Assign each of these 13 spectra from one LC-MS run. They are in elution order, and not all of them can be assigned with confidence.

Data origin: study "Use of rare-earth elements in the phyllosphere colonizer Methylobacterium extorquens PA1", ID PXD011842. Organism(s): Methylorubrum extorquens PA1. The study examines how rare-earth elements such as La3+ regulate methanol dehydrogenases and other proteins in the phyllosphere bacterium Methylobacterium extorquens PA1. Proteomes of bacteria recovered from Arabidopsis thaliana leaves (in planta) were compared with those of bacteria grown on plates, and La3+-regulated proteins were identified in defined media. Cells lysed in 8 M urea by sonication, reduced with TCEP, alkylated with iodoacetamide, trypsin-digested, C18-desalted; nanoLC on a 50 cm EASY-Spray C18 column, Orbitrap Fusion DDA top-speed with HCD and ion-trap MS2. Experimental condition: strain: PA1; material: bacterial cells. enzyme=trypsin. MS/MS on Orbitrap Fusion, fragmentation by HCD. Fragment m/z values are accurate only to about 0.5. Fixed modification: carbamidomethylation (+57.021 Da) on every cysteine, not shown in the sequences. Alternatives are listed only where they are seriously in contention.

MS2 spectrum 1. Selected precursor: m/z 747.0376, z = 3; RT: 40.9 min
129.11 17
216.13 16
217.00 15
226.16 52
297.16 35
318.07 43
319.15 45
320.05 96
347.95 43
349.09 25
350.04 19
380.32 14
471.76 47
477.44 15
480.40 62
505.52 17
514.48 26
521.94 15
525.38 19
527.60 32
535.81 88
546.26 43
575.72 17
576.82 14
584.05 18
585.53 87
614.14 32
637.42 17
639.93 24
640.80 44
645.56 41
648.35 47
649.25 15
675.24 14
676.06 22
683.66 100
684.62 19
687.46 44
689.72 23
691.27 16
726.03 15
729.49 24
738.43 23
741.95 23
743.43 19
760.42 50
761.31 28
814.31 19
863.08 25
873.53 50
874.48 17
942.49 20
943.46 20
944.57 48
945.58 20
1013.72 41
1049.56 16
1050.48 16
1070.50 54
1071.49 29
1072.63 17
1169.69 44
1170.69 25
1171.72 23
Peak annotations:
m/z 546.26: y5
m/z 645.56: y6
m/z 760.42: y7
m/z 873.53: y8
m/z 944.57: y9
m/z 1169.69: y11
m/z 585.53: y11++
m/z 380.32: b4
m/z 814.31: b8
m/z 942.49: b9
m/z 471.76: b9++
m/z 1070.50: b10
m/z 535.81: b10++
m/z 648.35: b12++
m/z 683.66: b13++
m/z 743.43: b7 or y7-NH3
m/z 761.31: y7 iso1
m/z 874.48: y8 iso1
m/z 945.58: y9 iso1
m/z 1071.49: b10 iso1
m/z 1170.69: y11 iso1
Suggested sequence: (+43.01)-GAAHPHEAQQPQALDVGSLNR (uncertain, 50%)
Neutral mass: 2238.091 Da

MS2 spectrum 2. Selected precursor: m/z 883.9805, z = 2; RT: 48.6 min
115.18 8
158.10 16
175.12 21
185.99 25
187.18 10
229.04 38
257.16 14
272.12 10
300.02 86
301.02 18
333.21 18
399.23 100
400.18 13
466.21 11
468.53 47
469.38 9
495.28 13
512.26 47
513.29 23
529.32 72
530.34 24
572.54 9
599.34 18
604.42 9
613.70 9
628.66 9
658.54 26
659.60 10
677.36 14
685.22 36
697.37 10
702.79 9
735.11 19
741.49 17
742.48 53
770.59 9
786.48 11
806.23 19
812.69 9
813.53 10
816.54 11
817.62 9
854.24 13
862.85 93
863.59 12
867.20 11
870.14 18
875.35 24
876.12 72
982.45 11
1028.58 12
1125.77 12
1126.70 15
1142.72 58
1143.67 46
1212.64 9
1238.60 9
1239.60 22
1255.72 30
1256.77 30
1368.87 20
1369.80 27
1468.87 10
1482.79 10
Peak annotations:
m/z 175.12: y1
m/z 333.21: y3
m/z 529.32: y5
m/z 658.54: y6
m/z 786.48: y7
m/z 1028.58: y9
m/z 1142.72: y10
m/z 1255.72: y11
m/z 628.66: y11++
m/z 1368.87: y12
m/z 685.22: y12++
m/z 158.10: b1
m/z 229.04: b2
m/z 300.02: b3
m/z 399.23: b4
m/z 512.26: b5
m/z 1238.60: b11
m/z 495.28: b5-NH3
m/z 272.12: a3
m/z 400.18: b4 iso1
m/z 530.34: y5 iso1
m/z 659.60: y6 iso1
m/z 1143.67: y10 iso1
m/z 1256.77: y11 iso1
Suggested sequence: (+43.01)-NAAVLINNQKEPVGTR (probable, 85%)
Formula: C74H127N25O25
Error: +1.7 ppm
Bonds covered: 12 of 15
Neutral mass: 1765.946 Da
Stretches of unproven order: N8-Q9, P12-V13, G14-T15

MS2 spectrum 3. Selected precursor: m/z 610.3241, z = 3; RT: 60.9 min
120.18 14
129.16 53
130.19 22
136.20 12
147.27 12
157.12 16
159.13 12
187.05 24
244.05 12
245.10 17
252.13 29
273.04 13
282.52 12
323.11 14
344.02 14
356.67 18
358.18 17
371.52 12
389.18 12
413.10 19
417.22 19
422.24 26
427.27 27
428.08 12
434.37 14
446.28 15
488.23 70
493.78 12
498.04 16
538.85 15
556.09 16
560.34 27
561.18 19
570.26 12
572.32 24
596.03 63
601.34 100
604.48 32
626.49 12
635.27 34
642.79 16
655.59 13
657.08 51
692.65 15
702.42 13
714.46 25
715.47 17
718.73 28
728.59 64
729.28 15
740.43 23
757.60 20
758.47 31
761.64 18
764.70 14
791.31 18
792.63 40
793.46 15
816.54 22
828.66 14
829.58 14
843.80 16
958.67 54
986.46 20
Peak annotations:
m/z 147.27: y1
m/z 417.22: y3
m/z 488.23: y4
m/z 601.34: y5
m/z 714.46: y6
m/z 958.67: y8
m/z 635.27: y11++
m/z 728.59: y13++
m/z 792.63: y14++
m/z 560.34: b5
m/z 657.08: b6
m/z 758.47: b7
m/z 986.46: b9
m/z 493.78: b9++
m/z 129.16: y1-H2O
m/z 740.43: b7-H2O
m/z 604.48: precursor-H2O+++
Suggested sequence: (+43.01)-AMKGEPTIDELIANRK (favoured, 75%)
Neutral mass: 1827.950 Da

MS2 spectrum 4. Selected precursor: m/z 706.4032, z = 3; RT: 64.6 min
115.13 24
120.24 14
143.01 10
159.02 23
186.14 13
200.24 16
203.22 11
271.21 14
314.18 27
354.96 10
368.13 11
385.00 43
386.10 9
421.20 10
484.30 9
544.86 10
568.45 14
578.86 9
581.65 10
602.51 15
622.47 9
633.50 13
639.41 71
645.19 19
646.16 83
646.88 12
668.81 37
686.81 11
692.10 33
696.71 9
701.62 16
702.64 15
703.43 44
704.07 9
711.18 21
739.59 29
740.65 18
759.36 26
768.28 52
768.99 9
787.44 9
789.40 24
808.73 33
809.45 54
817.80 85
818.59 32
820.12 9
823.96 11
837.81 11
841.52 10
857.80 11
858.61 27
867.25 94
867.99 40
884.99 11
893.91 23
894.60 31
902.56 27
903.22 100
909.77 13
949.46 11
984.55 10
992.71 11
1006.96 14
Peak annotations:
m/z 646.16: y12++
m/z 703.43: y13++
m/z 768.28: y14++
m/z 817.80: y15++
m/z 867.25: y16++
m/z 902.56: y17++
m/z 668.81: y19+++
m/z 115.13: b1
m/z 186.14: b2
m/z 314.18: b3
m/z 385.00: b4
m/z 484.30: b5
m/z 711.18: b14++
m/z 368.13: b4-NH3
m/z 809.45: b8-H2O
m/z 386.10: b4 iso1
Suggested sequence: (+43.01)-AAQAVVEDGVARPILVGRPR (uncertain, 40%)
Neutral mass: 2116.188 Da

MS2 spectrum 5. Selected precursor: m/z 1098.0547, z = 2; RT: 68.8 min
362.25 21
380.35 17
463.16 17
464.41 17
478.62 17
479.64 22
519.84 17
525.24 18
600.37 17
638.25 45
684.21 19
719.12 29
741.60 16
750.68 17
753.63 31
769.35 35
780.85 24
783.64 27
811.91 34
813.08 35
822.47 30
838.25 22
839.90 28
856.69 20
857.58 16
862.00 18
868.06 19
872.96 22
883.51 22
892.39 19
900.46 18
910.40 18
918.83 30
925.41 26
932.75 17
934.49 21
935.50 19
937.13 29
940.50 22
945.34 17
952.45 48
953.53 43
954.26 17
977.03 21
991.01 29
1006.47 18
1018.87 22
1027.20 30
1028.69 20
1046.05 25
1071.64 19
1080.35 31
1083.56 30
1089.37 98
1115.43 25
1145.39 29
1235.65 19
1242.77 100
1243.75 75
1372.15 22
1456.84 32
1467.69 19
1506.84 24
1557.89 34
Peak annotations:
m/z 1145.39: y11
m/z 1242.77: y12
m/z 380.35: b3
m/z 638.25: b5
m/z 952.45: b8
m/z 1235.65: b11
m/z 1506.84: b14
m/z 362.25: b3-H2O
m/z 934.49: b8-H2O
m/z 1089.37: precursor-NH3++
m/z 1243.75: y12 iso1
Suggested sequence: ELHEETNVPADAVTLLGETR picked at isotope +1 (uncertain, 55%)
Neutral mass: 2194.095 Da (M+1 peak)

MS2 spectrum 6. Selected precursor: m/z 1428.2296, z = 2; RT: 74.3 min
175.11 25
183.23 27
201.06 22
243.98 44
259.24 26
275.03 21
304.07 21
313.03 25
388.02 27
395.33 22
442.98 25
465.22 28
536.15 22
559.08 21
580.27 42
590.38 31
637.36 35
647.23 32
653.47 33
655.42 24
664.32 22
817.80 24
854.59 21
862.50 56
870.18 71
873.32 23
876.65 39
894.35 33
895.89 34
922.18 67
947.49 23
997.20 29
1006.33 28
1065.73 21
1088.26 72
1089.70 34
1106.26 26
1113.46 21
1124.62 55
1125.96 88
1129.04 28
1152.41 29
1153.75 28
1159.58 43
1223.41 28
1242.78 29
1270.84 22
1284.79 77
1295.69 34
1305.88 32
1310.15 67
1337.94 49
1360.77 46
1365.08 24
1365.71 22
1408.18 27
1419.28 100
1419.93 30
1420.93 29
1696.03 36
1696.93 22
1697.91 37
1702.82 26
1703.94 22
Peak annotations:
m/z 175.11: y1
m/z 862.50: y8
m/z 1159.58: y11
m/z 1419.93: y13
m/z 1702.82: y16
m/z 201.06: b2
m/z 876.65: b8
m/z 1152.41: b10
m/z 1696.03: b15
m/z 997.20: b18++
m/z 465.22: y4-NH3
m/z 183.23: b2-H2O
m/z 1360.77: b12-H2O
m/z 1124.62: a10
m/z 1420.93: y13 iso1
m/z 1696.93: b15 iso1
m/z 1703.94: y16 iso1
Suggested sequence: LSTGFIKEEFPEGFIAPEPEGPVAHR picked at isotope +1 (probable, 90%)
Formula: C132H196N32O39
Bonds covered: 7 of 25
Neutral mass: 2854.445 Da (M+1 peak)
Stretches of unproven order: L1-S2, T3-E8, E9-F10, P11-G13, F14-I15, A16-E18, P19-H25

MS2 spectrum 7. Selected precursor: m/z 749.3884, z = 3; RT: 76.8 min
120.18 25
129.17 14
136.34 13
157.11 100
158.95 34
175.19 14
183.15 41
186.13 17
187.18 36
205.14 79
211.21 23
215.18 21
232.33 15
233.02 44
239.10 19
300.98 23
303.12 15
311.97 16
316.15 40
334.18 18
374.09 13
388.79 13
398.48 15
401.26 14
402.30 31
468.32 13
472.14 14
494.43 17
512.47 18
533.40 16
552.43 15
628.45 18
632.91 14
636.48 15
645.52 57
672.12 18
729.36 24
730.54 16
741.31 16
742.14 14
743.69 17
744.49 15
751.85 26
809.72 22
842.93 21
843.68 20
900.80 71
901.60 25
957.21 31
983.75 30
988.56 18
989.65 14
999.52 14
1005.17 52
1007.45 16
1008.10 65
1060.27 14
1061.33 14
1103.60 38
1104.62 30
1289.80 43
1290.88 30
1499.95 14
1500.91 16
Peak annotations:
m/z 303.12: y2
m/z 402.30: y3
m/z 628.45: y5
m/z 988.56: y9
m/z 1103.60: y10
m/z 552.43: y10++
m/z 1289.80: y11
m/z 645.52: y11++
m/z 468.32: y12+++
m/z 1499.95: y13
m/z 842.93: y15++
m/z 900.80: y16++
m/z 957.21: y17++
m/z 1007.45: y18++
m/z 672.12: y18+++
m/z 233.02: b2
m/z 334.18: b3
m/z 809.72: b15++
m/z 129.17: y1-H2O
m/z 636.48: y11-H2O++
m/z 215.18: b2-H2O
m/z 316.15: b3-H2O
m/z 729.36: b7-H2O
m/z 205.14: a2
m/z 158.95: immonium W
m/z 989.65: y9 iso1
m/z 1104.62: y10 iso1
m/z 1290.88: y11 iso1
m/z 1500.91: y13 iso1
Suggested sequence: TMTIDGQPIWN(+0.98)GTSDLIVRK (probable, 95%)
Formula: C98H160N26O32S
Error: +0.9 ppm
Bonds covered: 12 of 19
Neutral mass: 2245.143 Da
Stretches of unproven order: T1-M2, G6-Q7, G12-D15, R19-K20

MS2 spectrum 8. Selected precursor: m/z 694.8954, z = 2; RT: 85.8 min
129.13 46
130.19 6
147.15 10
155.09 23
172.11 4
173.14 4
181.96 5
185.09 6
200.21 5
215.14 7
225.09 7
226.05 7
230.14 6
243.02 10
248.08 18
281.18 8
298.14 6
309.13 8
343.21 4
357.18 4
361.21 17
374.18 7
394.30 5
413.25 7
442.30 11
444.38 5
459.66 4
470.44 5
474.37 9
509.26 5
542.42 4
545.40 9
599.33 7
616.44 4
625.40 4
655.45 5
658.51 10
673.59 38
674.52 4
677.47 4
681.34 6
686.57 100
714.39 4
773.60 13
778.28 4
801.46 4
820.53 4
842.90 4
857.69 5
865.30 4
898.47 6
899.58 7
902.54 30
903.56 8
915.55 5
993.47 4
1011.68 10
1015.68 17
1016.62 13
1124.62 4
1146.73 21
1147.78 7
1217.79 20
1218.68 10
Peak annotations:
m/z 147.15: y1
m/z 248.08: y2
m/z 361.21: y3
m/z 474.37: y4
m/z 545.40: y5
m/z 658.51: y6
m/z 773.60: y7
m/z 902.54: y8
m/z 1015.68: y9
m/z 1146.73: y10
m/z 1217.79: y11
m/z 172.11: b1
m/z 243.02: b2
m/z 374.18: b3
m/z 616.44: b5
m/z 915.55: b8
m/z 129.13: y1-H2O
m/z 230.14: y2-H2O
m/z 343.21: y3-H2O
m/z 225.09: b2-H2O
m/z 357.18: b3-NH3
m/z 599.33: b5-NH3
m/z 714.39: b6-NH3
m/z 898.47: b8-NH3
m/z 1011.68: b9-NH3
m/z 1124.62: b10-NH3
m/z 215.14: a2
m/z 903.56: y8 iso1
m/z 1016.62: y9 iso1
m/z 1147.78: y10 iso1
m/z 1218.68: y11 iso1
Suggested sequence: (+43.01)-KAMLEDIAILTK (probable, 90%)
Formula: C61H109N15O19S
Error: +1.3 ppm
Bonds covered: 11 of 11
Neutral mass: 1387.776 Da
Stretches of unproven order: none

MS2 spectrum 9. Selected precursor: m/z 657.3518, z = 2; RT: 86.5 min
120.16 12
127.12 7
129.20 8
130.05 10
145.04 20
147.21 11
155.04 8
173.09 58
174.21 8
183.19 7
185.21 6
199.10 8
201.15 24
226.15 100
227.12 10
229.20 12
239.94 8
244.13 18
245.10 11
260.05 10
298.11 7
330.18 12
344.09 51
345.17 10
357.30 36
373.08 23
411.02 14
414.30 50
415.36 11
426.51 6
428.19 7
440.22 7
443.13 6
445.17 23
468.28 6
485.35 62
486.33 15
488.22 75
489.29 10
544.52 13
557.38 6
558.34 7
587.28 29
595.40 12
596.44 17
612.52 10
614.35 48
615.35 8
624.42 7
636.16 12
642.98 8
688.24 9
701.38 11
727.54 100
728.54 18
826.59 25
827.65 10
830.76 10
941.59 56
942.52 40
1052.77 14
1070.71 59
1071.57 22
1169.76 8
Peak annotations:
m/z 147.21: y1
m/z 357.30: y3
m/z 414.30: y4
m/z 485.35: y5
m/z 614.35: y6
m/z 727.54: y7
m/z 826.59: y8
m/z 941.59: y9
m/z 1070.71: y10
m/z 1169.76: y11
m/z 145.04: b1
m/z 244.13: b2
m/z 373.08: b3
m/z 488.22: b4
m/z 587.28: b5
m/z 129.20: y1-H2O
m/z 130.05: y1-NH3
m/z 468.28: y5-NH3
m/z 226.15: b2-H2O
m/z 415.36: y4 iso1
m/z 486.33: y5 iso1
m/z 489.29: b4 iso1
m/z 615.35: y6 iso1
m/z 728.54: y7 iso1
m/z 827.65: y8 iso1
m/z 942.52: y9 iso1
m/z 1071.57: y10 iso1
Suggested sequence: (+43.01)-TVEDVIEAGPLK (probable, 90%)
Formula: C57H96N14O21
Error: +1.2 ppm
Bonds covered: 10 of 11
Neutral mass: 1312.689 Da
Stretches of unproven order: P10-L11

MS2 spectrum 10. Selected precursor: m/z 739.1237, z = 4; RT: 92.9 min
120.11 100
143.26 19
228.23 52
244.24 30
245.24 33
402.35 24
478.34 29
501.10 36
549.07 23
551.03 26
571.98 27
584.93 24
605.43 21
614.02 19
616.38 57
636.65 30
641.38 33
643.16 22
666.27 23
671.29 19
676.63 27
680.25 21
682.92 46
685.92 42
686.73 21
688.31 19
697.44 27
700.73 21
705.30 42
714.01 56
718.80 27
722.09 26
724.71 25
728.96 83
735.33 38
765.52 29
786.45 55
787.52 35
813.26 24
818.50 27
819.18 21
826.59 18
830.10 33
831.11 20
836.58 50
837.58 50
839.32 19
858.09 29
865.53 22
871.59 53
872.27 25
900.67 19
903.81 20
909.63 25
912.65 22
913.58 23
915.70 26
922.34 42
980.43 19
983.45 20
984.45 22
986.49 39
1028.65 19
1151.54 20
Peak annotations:
m/z 244.24: y2
m/z 402.35: y4
m/z 501.10: y5
m/z 616.38: y6
m/z 786.45: y8
m/z 1028.65: y10
m/z 700.73: y13++
m/z 571.98: y16+++
m/z 986.49: y18++
m/z 909.63: y25+++
m/z 228.23: b2
m/z 478.34: b4
m/z 765.52: b7
m/z 836.58: b8
m/z 983.45: b9
m/z 714.01: b13++
m/z 614.02: b16+++
m/z 685.92: b18+++
m/z 912.65: y17-H2O++
m/z 818.50: b8-H2O or b22+++
m/z 120.11: immonium F
m/z 787.52: y8 iso1
Suggested sequence: (+43.01)-ALLHASEAFEEANKHFSELGIDVGTPK (favoured, 75%)
Neutral mass: 2952.466 Da

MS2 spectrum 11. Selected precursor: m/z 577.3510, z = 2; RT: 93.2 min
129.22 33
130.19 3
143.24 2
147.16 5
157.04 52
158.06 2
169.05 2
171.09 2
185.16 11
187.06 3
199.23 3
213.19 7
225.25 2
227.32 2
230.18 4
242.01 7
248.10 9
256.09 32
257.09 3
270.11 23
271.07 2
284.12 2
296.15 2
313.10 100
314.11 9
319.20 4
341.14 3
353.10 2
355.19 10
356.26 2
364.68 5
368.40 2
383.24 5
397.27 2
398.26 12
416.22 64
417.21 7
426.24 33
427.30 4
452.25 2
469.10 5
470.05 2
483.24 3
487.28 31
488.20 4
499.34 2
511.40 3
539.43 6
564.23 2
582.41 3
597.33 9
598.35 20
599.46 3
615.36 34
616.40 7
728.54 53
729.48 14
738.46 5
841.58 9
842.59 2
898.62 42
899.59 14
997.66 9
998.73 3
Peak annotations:
m/z 147.16: y1
m/z 248.10: y2
m/z 319.20: y3
m/z 416.22: y4
m/z 487.28: y5
m/z 615.36: y6
m/z 728.54: y7
m/z 364.68: y7++
m/z 841.58: y8
m/z 898.62: y9
m/z 997.66: y10
m/z 499.34: y10++
m/z 157.04: b1
m/z 256.09: b2
m/z 313.10: b3
m/z 426.24: b4
m/z 539.43: b5
m/z 738.46: b7
m/z 230.18: y2-H2O
m/z 597.33: y6-H2O
m/z 598.35: y6-NH3
m/z 511.40: a5
m/z 129.22: a1 or y1-H2O
m/z 398.26: a4 or y4-H2O
m/z 417.21: y4 iso1
m/z 427.30: b4 iso1
m/z 488.20: y5 iso1
m/z 599.46: y6-NH3 iso1
m/z 616.40: y6 iso1
m/z 729.48: y7 iso1
m/z 842.59: y8 iso1
m/z 899.59: y9 iso1
m/z 998.73: y10 iso1
Suggested sequence: (+43.01)-LVGLIQAPATK (probable, 90%)
Formula: C52H92N14O15
Error: +0.7 ppm
Bonds covered: 10 of 10
Neutral mass: 1152.687 Da
Stretches of unproven order: none

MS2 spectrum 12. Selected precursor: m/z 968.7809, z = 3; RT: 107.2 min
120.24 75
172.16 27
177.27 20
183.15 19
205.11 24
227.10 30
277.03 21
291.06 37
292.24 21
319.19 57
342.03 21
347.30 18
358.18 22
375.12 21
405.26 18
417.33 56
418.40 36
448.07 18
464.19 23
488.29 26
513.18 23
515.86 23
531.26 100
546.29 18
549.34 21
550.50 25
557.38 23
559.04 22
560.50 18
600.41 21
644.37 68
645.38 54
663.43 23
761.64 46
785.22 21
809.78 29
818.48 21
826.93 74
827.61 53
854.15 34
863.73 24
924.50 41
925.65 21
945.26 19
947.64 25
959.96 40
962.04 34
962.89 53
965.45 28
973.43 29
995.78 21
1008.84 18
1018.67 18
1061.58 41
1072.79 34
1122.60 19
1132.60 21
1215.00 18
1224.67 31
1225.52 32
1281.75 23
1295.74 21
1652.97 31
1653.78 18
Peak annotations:
m/z 1061.58: y8
m/z 1224.67: y9
m/z 1295.74: y10
m/z 1652.97: y13
m/z 826.93: y13++
m/z 1072.79: y18++
m/z 172.16: b2
m/z 319.19: b3
m/z 549.34: b5
m/z 1018.67: b10
m/z 644.37: b6-H2O
m/z 531.26: b5-H2O or y8++
m/z 962.89: precursor-H2O+++
m/z 120.24: immonium F
m/z 1653.78: y13 iso1
Suggested sequence: (+43.01)-AGFETLVEAGYAPEMAYFECLHEVK (probable, 85%)
Formula: C131H190N30O41S2
Error: +2.2 ppm
Bonds covered: 9 of 24
Neutral mass: 2903.321 Da
Stretches of unproven order: A1-G2, E4-T5, L6-V7, E8-G10, Y11-A12, P13-M15, F18-K25

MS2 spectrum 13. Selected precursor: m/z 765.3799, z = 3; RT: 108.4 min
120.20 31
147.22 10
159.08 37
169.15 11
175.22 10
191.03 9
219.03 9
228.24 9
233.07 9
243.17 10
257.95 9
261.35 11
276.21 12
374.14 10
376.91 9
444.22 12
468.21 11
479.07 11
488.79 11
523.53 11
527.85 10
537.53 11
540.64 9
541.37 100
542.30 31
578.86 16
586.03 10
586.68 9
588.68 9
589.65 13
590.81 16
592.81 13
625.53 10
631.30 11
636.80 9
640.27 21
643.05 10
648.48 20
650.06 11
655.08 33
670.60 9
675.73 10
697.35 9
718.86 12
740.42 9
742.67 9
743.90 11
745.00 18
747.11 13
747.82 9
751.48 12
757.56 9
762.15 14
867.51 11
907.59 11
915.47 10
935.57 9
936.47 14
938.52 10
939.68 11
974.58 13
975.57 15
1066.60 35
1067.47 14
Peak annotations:
m/z 175.22: y1
m/z 444.22: y4
m/z 541.37: y5
m/z 640.27: y6
m/z 915.47: y8
m/z 228.24: b2
m/z 935.57: b9
m/z 1066.60: b10
m/z 655.08: b12++
m/z 974.58: b18++
m/z 120.20: immonium F
m/z 542.30: y5 iso1
m/z 1067.47: b10 iso1
Suggested sequence: (+43.01)-ALLDAAHEAMLEAFQVPPGDR (probable, 85%)
Formula: C100H156N28O32S
Error: +0.8 ppm
Bonds covered: 10 of 20
Neutral mass: 2293.118 Da
Stretches of unproven order: A1-L2, L3-A9, L11-E12, F14-Q15, G19-D20